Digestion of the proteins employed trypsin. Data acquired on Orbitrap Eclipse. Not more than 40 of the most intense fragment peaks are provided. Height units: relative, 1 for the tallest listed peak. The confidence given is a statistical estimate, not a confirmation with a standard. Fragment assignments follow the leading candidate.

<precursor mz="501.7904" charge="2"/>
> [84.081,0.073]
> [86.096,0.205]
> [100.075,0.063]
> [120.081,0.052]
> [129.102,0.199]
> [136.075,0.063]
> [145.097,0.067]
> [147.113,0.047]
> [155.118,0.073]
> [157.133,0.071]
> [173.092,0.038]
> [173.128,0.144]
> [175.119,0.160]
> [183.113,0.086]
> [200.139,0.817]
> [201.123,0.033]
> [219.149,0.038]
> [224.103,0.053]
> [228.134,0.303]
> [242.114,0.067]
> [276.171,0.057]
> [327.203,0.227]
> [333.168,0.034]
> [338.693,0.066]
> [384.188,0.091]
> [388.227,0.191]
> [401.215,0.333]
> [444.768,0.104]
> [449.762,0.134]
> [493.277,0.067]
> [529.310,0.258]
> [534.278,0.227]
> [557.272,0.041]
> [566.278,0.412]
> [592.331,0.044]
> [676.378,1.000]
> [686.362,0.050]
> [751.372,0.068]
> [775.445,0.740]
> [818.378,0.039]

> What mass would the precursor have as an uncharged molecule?
1001.566 Da; that is (m/z − 1.00728) times 2.

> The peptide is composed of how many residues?
A total of 8 residues.

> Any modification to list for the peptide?
No modifications to list.

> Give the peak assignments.
* 175.119 = y1 +R
* 401.215 = y3 +PE
* 529.310 = y4 +K
* 676.378 = y5 +F
* 338.693 = y5^2+
* 775.445 = y6 +V
* 388.227 = y6^2+
* 444.768 = y7^2+ +L
* 228.134 = b2 +NL
* 327.203 = b3 +V
* 384.188 = y3-17
* 200.139 = a2
* 493.277 = parent-17^2+
* 276.171 = internal-FK
* 84.081 = immonium K-17
* 86.096 = immonium L/I
* 120.081 = immonium F

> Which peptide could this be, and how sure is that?
NLVFKPER
Match confidence: 99%

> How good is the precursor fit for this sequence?
Referenced to the computed m/z of 501.7902, the error is +0.4 ppm.

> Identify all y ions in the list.
y1, y3, y4, y5, y6 and y7.

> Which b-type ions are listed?
b2 and b3.